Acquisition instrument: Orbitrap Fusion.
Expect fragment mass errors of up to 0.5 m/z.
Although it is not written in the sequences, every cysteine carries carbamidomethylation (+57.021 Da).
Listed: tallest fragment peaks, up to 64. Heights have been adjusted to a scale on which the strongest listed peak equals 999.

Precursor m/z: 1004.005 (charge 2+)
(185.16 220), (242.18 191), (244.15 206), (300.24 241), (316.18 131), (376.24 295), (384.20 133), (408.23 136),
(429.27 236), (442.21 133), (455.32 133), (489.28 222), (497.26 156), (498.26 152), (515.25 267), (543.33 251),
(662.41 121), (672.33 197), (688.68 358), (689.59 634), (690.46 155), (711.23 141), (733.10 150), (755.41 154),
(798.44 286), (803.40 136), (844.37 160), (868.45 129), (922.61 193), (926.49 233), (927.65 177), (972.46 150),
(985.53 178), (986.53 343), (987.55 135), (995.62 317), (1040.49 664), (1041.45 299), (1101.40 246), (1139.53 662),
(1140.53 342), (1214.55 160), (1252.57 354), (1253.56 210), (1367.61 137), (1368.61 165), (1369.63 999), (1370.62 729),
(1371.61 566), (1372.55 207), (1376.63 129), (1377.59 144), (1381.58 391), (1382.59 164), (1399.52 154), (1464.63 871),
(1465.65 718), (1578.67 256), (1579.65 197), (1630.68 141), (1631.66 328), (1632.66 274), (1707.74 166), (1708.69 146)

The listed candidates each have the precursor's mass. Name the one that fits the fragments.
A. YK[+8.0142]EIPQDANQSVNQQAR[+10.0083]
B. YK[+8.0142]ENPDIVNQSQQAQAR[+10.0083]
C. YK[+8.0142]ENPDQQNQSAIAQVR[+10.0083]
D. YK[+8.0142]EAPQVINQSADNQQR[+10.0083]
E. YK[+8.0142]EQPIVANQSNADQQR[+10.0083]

B

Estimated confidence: firm
Labelled peaks:
185.16,y1 +R[+10.0083]
384.20,y3 +QA
455.32,y4 +A
711.23,y6 +QQ
798.44,y7 +S
926.49,y8 +Q
1040.49,y9 +N
1139.53,y10 +V
1252.57,y11 +I
1367.61,y12 +D
1464.63,y13 +P
733.10,y13^2
1578.67,y14 +N
1707.74,y15 +E
922.61,y16^2 +K[+8.0142]
300.24,b2 +YK[+8.0142]
429.27,b3 +E
543.33,b4 +N
755.41,b6 +PD
868.45,b7 +I
515.25,a4
927.65,y8 13C
1041.45,y9 13C
1140.53,y10 13C
1253.56,y11 13C
1465.65,y13 13C
1579.65,y14 13C
1708.69,y15 13C